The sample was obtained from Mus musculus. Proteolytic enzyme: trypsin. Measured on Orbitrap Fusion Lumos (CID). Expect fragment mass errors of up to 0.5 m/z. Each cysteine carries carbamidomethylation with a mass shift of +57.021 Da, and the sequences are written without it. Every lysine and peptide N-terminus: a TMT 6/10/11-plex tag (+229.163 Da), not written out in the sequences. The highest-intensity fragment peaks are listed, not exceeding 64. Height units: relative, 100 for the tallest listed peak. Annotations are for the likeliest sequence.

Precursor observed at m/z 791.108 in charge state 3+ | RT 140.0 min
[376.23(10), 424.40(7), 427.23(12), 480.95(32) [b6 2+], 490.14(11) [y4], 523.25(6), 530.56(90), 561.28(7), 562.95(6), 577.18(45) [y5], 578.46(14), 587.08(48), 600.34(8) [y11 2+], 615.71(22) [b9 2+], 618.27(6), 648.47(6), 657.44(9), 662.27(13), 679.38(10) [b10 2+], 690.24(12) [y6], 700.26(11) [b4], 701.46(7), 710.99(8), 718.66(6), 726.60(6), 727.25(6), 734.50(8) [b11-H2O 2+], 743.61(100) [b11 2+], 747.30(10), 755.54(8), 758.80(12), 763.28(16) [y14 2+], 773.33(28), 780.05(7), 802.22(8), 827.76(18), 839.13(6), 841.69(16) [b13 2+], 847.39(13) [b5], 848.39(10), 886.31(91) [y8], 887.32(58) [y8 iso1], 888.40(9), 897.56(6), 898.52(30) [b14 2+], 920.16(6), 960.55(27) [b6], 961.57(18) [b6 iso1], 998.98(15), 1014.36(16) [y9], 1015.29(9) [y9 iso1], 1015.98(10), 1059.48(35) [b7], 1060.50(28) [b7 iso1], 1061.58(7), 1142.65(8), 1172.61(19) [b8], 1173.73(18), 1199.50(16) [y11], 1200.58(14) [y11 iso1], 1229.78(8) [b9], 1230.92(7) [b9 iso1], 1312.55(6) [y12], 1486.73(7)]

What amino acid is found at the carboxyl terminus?
Arginine [R].

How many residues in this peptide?
A total of 19 residues.

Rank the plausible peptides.
EELVFLVLGQQPVISEADR
How sure: 99%
Could also be: none close

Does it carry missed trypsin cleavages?
The peptide contains none.

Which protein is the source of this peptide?
E3 ubiquitin-protein ligase rififylin (Rffl, Q6ZQM0), residues 141 to 159.